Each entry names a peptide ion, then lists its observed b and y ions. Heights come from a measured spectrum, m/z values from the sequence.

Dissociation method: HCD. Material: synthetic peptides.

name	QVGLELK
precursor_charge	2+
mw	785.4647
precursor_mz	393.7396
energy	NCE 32
n	peak_mz	rel. int.	Ion
1	559.345	999	y(5)
2	147.113	711	y(1)
3	260.197	708	y(2)
4	389.239	253	y(3)
5	502.324	109	y(4)
6	658.413	62	y(6)
7	228.134	33	b(2)
8	251.665	27	y(4)²⁺
9	640.366	17	b(6)

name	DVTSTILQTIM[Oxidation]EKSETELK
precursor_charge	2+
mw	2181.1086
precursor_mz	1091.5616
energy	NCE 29
n	peak_mz	rel. int.	Ion
1	260.197	999	y(2)
2	984.514	974	y(17)²⁺
3	617.314	877	b(6)
4	783.408	871	y(13)²⁺
5	706.362	841	y(6)
6	963.499	838	y(8)
7	147.113	829	y(1)
8	1110.535	788	y(9)
9	1324.667	778	y(11)
10	730.398	699	b(7)
11	490.287	653	y(4)
12	1565.809	612	y(13)
13	834.457	593	y(7)
14	890.474	537	y(15)²⁺
15	1452.725	527	y(12)
16	858.457	454	b(8)
17	933.990	437	y(16)²⁺
18	504.230	435	b(5)
19	215.103	430	b(2)
20	619.330	357	y(5)

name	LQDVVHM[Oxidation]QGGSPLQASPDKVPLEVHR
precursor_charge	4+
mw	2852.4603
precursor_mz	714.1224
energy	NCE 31
n	peak_mz	rel. int.	Ion
1	871.446	999	y(24)³⁺
2	750.426	700	y(6)
3	242.150	470	b(2)
4	767.059	232	y(21)³⁺
5	595.338	211	y(10)²⁺
6	881.433	204	b(17)²⁺
7	1189.669	184	y(10)
8	843.470	182	y(15)²⁺
9	914.133	175	y(25)³⁺
10	674.373	164	y(12)²⁺
11	175.119	157	y(1)
12	800.081	147	y(22)³⁺
13	738.402	142	y(13)²⁺
14	357.177	137	b(3)
15	944.008	134	y(18)²⁺
16	375.716	129	y(6)²⁺
17	849.494	111	y(7)
18	638.854	110	y(11)²⁺
19	1081.555	95	y(20)²⁺
20	633.301	86	b(12)²⁺
21	411.246	82	y(3)
22	833.104	80	y(23)³⁺
23	1008.037	76	y(19)²⁺
24	562.649	68	y(15)³⁺
25	1168.542	61	b(11)
26	1276.701	60	y(11)
27	540.289	59	y(4)
28	584.774	53	b(11)²⁺
29	692.373	49	b(6)
30	794.944	49	y(14)²⁺
31	489.298	46	y(8)²⁺
32	689.843	40	b(13)²⁺
33	1347.738	40	y(12)
34	1150.084	39	y(21)²⁺
35	456.245	35	b(4)
36	653.373	31	y(5)
37	312.178	30	y(2)
38	721.372	27	y(20)³⁺
39	789.391	26	b(15)²⁺
40	512.748	25	b(9)²⁺

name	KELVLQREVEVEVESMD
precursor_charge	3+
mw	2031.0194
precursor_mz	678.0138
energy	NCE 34
n	peak_mz	rel. int.	Ion
1	726.906	999	b(12)²⁺
2	612.851	449	b(10)²⁺
3	662.385	413	b(11)²⁺
4	776.441	335	b(13)²⁺
5	265.085	308	y(2)
6	134.045	254	y(1)
7	840.962	234	b(14)²⁺
8	884.478	90	b(15)²⁺
9	548.330	76	b(9)²⁺
10	352.117	71	y(3)
11	470.297	70	b(4)
12	371.229	62	b(3)
13	258.145	57	b(2)
14	1224.695	42	b(10)
15	498.795	39	b(8)²⁺
16	1323.763	38	b(11)
17	1095.652	27	b(9)
18	1452.806	25	b(12)
19	583.381	21	b(5)
20	481.160	19	y(4)
21	711.440	16	b(6)
22	996.584	15	b(8)

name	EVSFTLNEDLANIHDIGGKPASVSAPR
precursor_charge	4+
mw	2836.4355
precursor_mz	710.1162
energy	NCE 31
n	peak_mz	rel. int.	Ion
1	784.431	999	y(8)
2	721.038	743	y(21)³⁺
3	845.455	638	y(17)²⁺
4	959.511	607	y(19)²⁺
5	1081.053	593	y(21)²⁺
6	758.733	554	y(22)³⁺
7	696.373	527	y(14)²⁺
8	809.937	458	y(16)²⁺
9	392.719	420	y(8)²⁺
10	901.997	361	y(18)²⁺
11	1024.032	359	y(20)²⁺
12	683.024	286	y(20)³⁺
13	570.330	257	y(12)²⁺
14	640.010	248	y(19)³⁺
15	1137.595	205	y(22)²⁺
16	616.341	179	y(6)
17	627.844	178	y(13)²⁺
18	677.350	163	b(6)
19	870.449	160	y(25)³⁺
20	430.241	157	y(4)
21	752.915	144	y(15)²⁺
22	687.378	138	y(7)
23	1026.569	127	y(11)
24	601.667	113	y(18)³⁺
25	513.788	110	y(11)²⁺
26	563.973	97	y(17)³⁺
27	1254.680	89	y(13)
28	1139.653	87	y(12)
29	540.294	81	y(16)³⁺
30	1391.739	58	y(14)
31	229.118	55	b(2)
32	903.472	54	y(26)³⁺
33	464.585	49	y(14)³⁺
34	969.548	48	y(10)
35	529.309	47	y(5)
36	272.172	42	y(2)
37	912.526	36	y(9)
38	485.277	34	y(10)²⁺
39	791.393	34	b(7)
40	456.767	32	y(9)²⁺
41	792.389	31	b(14)²⁺
42	792.415	31	y(23)³⁺
43	175.119	30	y(1)
44	343.209	19	y(3)